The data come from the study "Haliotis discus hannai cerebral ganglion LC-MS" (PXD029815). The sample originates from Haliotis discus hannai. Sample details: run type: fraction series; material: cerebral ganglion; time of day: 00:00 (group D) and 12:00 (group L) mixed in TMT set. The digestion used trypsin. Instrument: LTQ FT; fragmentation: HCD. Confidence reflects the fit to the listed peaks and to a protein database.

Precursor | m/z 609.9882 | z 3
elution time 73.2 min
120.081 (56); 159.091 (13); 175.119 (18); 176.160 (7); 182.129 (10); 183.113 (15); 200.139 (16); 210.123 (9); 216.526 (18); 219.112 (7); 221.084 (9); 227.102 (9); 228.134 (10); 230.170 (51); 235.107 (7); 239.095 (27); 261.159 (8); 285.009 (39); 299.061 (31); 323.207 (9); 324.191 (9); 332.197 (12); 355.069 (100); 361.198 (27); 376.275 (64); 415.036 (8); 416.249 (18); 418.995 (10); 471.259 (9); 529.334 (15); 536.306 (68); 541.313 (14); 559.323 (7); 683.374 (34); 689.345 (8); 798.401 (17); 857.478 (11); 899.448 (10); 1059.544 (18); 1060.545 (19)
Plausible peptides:
  QVLFALEQTDFC(cam)K(tmt) (confident)
Calculated monoisotopic mass: 1826.9440 Da; Error: -0.7 ppm; Intensity explained: 47%; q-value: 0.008; Protein: Hemocyanin type 1 (A0A7R6RYX0); Location: 2668-2680; Neutral mass: 1826.943 Da
Labelled peaks: y(2) at 536.306, y(1) at 376.275, Imm-F at 120.081, cleaved tag at 230.170, y(3) at 683.374, y(4) at 798.401, a(2) at 200.139, b(5)-H2O at 541.313, internal LFA at 332.197, b(2) at 228.134, y(5) at 899.448, b(2)-H2O at 210.123, b(4)-NH3 at 471.259, b(3)-NH3 at 324.191, b(3)-H2O at 323.207, b(5) at 559.323